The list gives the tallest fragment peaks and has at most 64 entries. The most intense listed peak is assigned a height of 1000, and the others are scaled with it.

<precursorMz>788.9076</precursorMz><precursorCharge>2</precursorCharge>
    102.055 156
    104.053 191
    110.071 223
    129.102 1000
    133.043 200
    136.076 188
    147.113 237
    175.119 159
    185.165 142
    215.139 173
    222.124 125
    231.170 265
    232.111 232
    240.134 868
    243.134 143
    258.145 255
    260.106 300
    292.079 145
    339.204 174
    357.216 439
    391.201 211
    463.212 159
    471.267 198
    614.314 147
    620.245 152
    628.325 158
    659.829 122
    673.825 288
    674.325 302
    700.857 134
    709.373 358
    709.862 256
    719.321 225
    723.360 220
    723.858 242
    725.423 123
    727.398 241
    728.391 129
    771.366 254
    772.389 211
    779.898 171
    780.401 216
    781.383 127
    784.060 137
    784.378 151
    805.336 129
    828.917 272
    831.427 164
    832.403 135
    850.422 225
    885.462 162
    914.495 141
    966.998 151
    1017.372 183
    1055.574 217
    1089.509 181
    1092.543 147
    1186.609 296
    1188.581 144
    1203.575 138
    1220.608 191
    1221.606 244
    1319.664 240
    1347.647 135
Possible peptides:
* EKVQELKEAMC(cam)VI [high, 99%]
Mods: carbamidomethylation on C11
Molecular formula: C67H117N17O22S2
Calculated mass: 1575.8001 Da
Share of listed intensity explained: 46%
Backbone bonds with an ion: 9 of 12
Observed mass: 1575.801 Da
Order not shown by the fragments: E1-K2, K7-A9
Ions assigned: 102.055 [a1], 104.053 [imm. M], 133.043 [imm. C(cam)], 231.170 [y2], 240.134 [b2-H2O], 258.145 [b2], 339.204 [b3-H2O], 357.216 [b3], 391.201 [y3], 614.314 [b5], 673.825 [b11++], 674.325 [b11++ M+1], 723.360 [b12++], 723.858 [b12++ M+1], 727.398 [b6], 779.898 [precursor-H2O++], 780.401 [precursor-NH3++], 832.403 [y7-H2O], 850.422 [y7], 1055.574 [b9], 1092.543 [y9], 1186.609 [b10], 1203.575 [y10-NH3], 1220.608 [y10], 1221.606 [y10 M+1], 1319.664 [y11]

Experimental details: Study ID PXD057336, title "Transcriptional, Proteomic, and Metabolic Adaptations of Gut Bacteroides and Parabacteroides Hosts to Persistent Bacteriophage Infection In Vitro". Enzymatic digestion was performed using trypsin. Setup: Orbitrap Exploris 480, HCD.